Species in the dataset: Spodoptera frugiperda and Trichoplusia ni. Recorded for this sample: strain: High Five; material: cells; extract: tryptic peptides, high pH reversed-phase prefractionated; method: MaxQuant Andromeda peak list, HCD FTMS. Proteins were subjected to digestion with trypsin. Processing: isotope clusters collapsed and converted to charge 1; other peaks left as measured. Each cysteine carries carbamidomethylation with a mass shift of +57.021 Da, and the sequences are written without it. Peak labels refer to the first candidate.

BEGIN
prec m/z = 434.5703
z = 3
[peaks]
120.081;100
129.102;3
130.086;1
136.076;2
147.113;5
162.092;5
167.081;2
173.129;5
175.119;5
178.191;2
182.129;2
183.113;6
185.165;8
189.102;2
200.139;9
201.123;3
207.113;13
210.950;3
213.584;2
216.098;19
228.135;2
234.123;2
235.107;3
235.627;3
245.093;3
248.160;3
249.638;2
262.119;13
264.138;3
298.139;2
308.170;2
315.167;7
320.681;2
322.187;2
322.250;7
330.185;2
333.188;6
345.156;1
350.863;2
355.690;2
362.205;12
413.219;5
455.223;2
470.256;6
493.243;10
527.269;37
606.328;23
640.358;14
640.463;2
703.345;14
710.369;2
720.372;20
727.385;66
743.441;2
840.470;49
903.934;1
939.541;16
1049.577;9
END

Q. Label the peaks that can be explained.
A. 175.119 (y1+); 333.188 (y3+); 235.627 (y4++); 527.269 (y5+); 264.138 (y5++); 640.358 (y6+); 320.681 (y6++); 727.385 (y7+); 840.470 (y8+); 939.541 (y9+); 235.107 (b2+); 1049.577 (y10-H2O+); 345.156 (b3-H2O+); 207.113 (a2+); 173.129 (int(LS-CO)); 183.113 (int(LS-H2O)); 200.139 (int(QV-CO)); 201.123 (int(LS)); 216.098 (int(SQ)); 228.135 (int(QV)); 308.170 (int(IGH)); 315.167 (int(SQV)); 120.081 (imm F)

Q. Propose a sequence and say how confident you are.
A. FSQVLSIGHASR (prob. 99%)

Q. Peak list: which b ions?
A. b2.

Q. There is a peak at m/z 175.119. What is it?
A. The identity of the m/z 175.119 peak is y1+: the last residue (R), charge 1+.

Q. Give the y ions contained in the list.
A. y1, y3, y4, y5, y6, y7, y8 and y9.

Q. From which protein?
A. DmX-like protein 2 isoform X1 (LOC118274276, A0A9R0EAA2, Spodoptera frugiperda), residues 685 to 696 (other genes whose proteins hold it: 3).